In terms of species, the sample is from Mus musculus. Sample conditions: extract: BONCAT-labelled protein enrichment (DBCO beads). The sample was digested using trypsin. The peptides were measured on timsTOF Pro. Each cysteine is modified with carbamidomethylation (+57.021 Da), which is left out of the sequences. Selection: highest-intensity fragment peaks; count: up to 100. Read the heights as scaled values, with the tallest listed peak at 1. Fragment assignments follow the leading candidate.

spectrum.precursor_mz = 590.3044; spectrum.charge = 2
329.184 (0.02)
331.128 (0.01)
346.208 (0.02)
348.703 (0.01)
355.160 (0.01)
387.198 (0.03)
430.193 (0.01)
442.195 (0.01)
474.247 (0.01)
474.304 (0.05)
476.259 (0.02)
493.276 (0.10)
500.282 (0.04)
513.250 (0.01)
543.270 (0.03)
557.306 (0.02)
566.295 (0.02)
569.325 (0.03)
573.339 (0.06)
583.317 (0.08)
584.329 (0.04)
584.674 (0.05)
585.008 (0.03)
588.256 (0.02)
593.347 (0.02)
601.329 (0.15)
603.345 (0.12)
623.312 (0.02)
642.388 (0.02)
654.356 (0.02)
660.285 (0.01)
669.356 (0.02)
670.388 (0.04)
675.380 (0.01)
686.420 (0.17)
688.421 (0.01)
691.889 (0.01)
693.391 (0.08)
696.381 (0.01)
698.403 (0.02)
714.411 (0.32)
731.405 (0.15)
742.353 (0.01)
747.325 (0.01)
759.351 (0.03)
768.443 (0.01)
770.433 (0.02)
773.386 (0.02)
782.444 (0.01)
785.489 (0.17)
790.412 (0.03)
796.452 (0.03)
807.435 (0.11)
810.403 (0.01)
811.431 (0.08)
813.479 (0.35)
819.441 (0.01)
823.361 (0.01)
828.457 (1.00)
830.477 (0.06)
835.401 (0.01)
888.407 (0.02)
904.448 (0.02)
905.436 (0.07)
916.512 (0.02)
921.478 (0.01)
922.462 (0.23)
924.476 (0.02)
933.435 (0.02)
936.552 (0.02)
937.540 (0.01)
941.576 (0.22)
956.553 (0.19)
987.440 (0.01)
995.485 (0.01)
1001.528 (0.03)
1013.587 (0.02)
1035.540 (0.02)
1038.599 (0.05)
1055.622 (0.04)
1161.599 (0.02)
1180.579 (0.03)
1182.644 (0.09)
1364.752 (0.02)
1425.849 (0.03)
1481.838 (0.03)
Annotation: 922.46 [y(8)] | 807.44 [y(7)] | 493.28 [y(4)] | 693.39 [y(6)] | 905.44 [y(8)-NH3] | 790.41 [y(7)-NH3] | 904.45 [y(8)-H2O] | 588.26 [b(6)] | 346.21 [y(3)] | 1035.54 [y(9)] | 329.18 [y(3)-NH3] | 355.16 [b(4)-H2O] | 675.38 [y(6)-H2O]
Interpretation: SGIDNTVFQAK
Probability correct: 0.90
Other possibilities: none in contention
Modified residues: none | Calculated mass: 1178.5932 Da | Bond coverage: 7 of 10 | Protein match: Nuclear pore complex protein Nup153 (Nup153, E9Q3G8) | Residues: 344-354 | Observed mass: 1178.594 Da
Probable co-eluting peptide: RTEITIVKPQESVLR/3 at m/z 590.35, with 387.20 [b(3)] | 474.30 [y(4)] | 500.28 [b(4)] | 601.33 [b(5)] | 603.35 [y(5)] | 714.41 [b(6)] | 731.41 [y(6)] | 813.48 [b(7)] | 828.46 [y(7)] | 941.58 [b(8)] | 956.55 [y(8)] | 1055.62 [y(9)] | 1481.84 [b(13)]